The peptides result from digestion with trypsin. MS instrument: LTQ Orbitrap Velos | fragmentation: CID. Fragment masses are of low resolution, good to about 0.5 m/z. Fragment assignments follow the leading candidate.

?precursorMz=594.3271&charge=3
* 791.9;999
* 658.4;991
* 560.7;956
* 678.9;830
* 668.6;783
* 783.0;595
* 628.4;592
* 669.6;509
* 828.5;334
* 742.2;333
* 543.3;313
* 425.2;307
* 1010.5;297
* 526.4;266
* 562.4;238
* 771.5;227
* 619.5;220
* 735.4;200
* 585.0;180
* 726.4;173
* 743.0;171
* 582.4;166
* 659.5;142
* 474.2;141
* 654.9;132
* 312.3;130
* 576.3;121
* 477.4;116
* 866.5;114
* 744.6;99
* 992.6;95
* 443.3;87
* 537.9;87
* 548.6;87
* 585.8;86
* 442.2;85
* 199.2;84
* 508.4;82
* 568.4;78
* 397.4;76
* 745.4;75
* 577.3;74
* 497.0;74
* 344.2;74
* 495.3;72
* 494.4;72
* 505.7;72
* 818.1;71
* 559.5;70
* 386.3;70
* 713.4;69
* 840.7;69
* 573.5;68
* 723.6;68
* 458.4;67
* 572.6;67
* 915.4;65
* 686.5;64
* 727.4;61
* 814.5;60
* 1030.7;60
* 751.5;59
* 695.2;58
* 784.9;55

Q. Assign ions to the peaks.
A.
* 543.3 = y5
* 658.4 = y6 +D
* 771.5 = y7 +I
* 386.3 = y7^2+
* 828.5 = y8 +G
* 915.4 = y9 +S
* 458.4 = y9^2+
* 1030.7 = y10 +D
* 628.4 = y12^2+ +PQ
* 678.9 = y13^2+ +T
* 735.4 = y14^2+ +I
* 791.9 = y15^2+ +L
* 199.2 = b2 +VV
* 312.3 = b3 +L
* 425.2 = b4 +I
* 526.4 = b5 +T
* 751.5 = b7 +PQ
* 866.5 = b8 +D
* 477.4 = b9^2+ +S
* 1010.5 = b10 +G
* 505.7 = b10^2+
* 562.4 = b11^2+ +I
* 668.6 = b13^2+ +DP
* 818.1 = b16^2+ +DLA
* 508.4 = b5-18
* 992.6 = b10-18
* 497.0 = b10-18^2+
* 659.5 = y6 isotope

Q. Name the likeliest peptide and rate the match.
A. VVLITPQDSGIDPDLAK
P(correct): 99%